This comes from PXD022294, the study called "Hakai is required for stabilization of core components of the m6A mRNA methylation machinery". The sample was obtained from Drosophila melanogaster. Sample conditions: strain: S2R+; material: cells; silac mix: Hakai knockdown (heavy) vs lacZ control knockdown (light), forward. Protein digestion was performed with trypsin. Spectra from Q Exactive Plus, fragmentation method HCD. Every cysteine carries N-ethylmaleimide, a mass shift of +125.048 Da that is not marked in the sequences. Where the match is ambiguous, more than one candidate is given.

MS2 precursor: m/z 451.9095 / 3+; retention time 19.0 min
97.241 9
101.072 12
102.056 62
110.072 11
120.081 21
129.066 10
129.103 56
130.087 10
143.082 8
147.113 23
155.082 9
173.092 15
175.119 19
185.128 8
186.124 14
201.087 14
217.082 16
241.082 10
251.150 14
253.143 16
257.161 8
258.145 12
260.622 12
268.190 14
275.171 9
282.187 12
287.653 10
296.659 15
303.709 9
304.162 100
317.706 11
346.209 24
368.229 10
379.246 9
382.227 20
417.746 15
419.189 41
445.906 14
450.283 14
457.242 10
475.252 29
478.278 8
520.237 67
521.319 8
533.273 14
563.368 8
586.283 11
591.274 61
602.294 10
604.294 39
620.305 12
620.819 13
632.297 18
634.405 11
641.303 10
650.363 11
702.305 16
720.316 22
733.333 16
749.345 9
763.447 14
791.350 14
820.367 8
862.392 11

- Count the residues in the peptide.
  12 amino acid residues.

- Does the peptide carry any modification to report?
  No modifications to list.

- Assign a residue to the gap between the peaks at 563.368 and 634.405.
  Gap of 71.037 observed, consistent with residue mass 71.037 for alanine (A).

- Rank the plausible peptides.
  IKHLAAEATDER (high, 99%)

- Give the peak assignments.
  immonium E 102.056
immonium H 110.072
internal-AA 143.082
internal-AT-H2O 155.082
internal-AT 173.092
y1 175.119
internal-LA 185.128
internal-AE 201.087
internal-TD 217.082
internal-HL 251.150
y4++ 260.622
b5++ 282.187
y2 304.162
b6++ 317.706
b3 379.246
b7++ 382.227
b8++ 417.746
y3 419.189
precursor-H2O+++ 445.906
internal-KHLA 450.283
y4 520.237
b5 563.368
y5 591.274
y11++ 620.819
b6 634.405
y6-H2O 702.305
y6 720.316
b7 763.447
y7 791.350
y8 862.392
Probable co-eluting peptide: AGKEFSEEEAQK (3+, m/z 451.55): b2 129.066, y1 147.113, b3 257.161, y2 275.171, y3 346.209, y4 475.252, b5 533.273, y5 604.294, b6 620.305, y6 733.333, b7 749.345, y7 820.367